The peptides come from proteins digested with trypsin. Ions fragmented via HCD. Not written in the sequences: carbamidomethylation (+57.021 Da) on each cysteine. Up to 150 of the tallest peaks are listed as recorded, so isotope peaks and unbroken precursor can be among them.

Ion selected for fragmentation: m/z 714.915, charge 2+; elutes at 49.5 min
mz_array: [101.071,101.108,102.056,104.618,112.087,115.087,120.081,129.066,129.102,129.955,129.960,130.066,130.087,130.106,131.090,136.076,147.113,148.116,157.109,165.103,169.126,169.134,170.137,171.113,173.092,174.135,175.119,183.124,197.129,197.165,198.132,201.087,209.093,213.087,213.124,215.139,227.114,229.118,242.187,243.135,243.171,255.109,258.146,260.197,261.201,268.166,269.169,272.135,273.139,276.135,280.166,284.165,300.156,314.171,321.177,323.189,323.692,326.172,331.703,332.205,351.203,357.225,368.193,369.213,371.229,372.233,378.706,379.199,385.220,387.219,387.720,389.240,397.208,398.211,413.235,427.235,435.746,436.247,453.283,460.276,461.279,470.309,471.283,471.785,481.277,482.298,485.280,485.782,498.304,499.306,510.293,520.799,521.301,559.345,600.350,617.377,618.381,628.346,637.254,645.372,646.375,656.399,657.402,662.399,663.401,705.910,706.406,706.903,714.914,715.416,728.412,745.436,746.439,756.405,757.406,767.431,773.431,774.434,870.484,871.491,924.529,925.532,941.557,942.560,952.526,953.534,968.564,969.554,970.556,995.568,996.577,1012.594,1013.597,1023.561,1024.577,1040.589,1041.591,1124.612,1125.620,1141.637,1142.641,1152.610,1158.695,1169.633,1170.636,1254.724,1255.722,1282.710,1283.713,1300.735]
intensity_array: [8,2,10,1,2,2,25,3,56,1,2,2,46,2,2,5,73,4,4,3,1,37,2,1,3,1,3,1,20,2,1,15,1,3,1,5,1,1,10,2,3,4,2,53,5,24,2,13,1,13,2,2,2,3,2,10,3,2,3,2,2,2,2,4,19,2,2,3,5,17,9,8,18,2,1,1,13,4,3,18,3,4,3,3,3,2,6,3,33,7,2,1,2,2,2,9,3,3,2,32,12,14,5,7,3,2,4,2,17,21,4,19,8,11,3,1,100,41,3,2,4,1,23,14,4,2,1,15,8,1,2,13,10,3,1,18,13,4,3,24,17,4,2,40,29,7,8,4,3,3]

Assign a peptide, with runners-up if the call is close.
RDLLFQPVAELK
Match confidence: 99%

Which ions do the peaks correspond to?
mz,ion
101.07,Q immonium
101.11,K immonium
102.06,E immonium
112.09,R-NH3 immonium
120.08,F immonium
129.10,y1-H2O
130.09,y1-NH3
131.09,y1-NH3 13C
147.11,y1
148.12,y1 13C
169.13,PV-CO internal
170.14,PV-CO internal 13C
171.11,VA internal
173.09,AE-CO internal
197.13,PV internal
198.13,PV internal 13C
201.09,AE internal
215.14,EL-CO internal
229.12,DL internal
242.19,y2-H2O
243.14,EL internal
243.17,y2-NH3
255.11,b2-NH3
260.20,y2
261.20,y2 13C
268.17,PVA internal
269.17,PVA internal 13C
272.14,b2
273.14,b2 13C
276.14,FQ internal
300.16,VAE internal
314.17,AEL internal
357.23,a3
368.19,b3-NH3
371.23,y3-H2O
372.23,y3-H2O 13C
378.71,b6-NH3 2+
385.22,b3
387.22,b6 2+
387.72,b6 2+ 13C
389.24,y3
397.21,PVAE internal
398.21,PVAE internal 13C
427.24,b7-NH3 2+
435.75,b7 2+
436.25,b7 2+ 13C
460.28,y4
461.28,y4 13C
470.31,a4
481.28,b4-NH3
485.28,b8 2+
485.78,b8 2+ 13C
498.30,b4
499.31,b4 13C
510.29,PVAEL internal
520.80,b9 2+
559.35,y5
617.38,a5
618.38,a5 13C
628.35,b5-NH3
645.37,b5
646.38,b5 13C
656.40,y6
657.40,y6 13C
705.91,precursor-H2O 2+
706.41,precursor-NH3 2+
706.90,precursor-NH3 2+ 13C
714.91,precursor 2+
715.42,precursor 2+ 13C
745.44,a6
746.44,a6 13C
756.41,b6-NH3
757.41,b6-NH3 13C
767.43,y7-NH3
773.43,b6
774.43,b6 13C
870.48,b7
871.49,b7 13C
941.56,a8
942.56,a8 13C
952.53,b8-NH3
953.53,b8-NH3 13C
969.55,b8
970.56,b8 13C
1012.59,a9
1013.60,a9 13C
1023.56,b9-NH3
1040.59,b9
1041.59,b9 13C
1141.64,a10
1142.64,a10 13C
1152.61,b10-NH3
1169.63,b10
1170.64,b10 13C
1254.72,a11
1255.72,a11 13C
1282.71,b11
1283.71,b11 13C